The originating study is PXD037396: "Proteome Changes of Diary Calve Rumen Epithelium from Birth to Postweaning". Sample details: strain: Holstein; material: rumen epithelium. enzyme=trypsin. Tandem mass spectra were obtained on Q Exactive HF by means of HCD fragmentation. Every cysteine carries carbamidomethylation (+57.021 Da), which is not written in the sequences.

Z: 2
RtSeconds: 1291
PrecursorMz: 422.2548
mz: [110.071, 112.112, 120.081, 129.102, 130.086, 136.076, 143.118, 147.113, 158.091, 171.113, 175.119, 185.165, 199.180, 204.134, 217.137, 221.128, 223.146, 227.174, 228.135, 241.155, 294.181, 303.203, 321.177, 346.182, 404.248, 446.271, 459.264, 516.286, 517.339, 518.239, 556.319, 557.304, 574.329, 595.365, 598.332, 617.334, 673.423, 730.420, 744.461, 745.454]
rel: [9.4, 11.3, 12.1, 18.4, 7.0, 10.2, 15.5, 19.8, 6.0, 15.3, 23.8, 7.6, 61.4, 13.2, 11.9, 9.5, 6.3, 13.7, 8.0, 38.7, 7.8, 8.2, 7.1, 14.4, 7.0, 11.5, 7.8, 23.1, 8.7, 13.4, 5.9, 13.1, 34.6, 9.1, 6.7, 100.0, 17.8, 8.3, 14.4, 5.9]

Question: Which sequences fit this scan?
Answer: LITGLGGGR
Reliability: secure, 99%

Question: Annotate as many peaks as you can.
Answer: 158.091 y1-NH3, 175.119 y1, 199.180 a2, 227.174 b2, 346.182 y4, 459.264 y5, 516.286 y6, 617.334 y7, 730.420 y8
Further peaks fit a co-eluting peptide: VAGVLTVGK (2+), giving 147.113 y1, 171.113 b2, 204.134 y2, 228.135 b3, 303.203 y3, 404.248 y4, 673.423 y7, 744.461 y8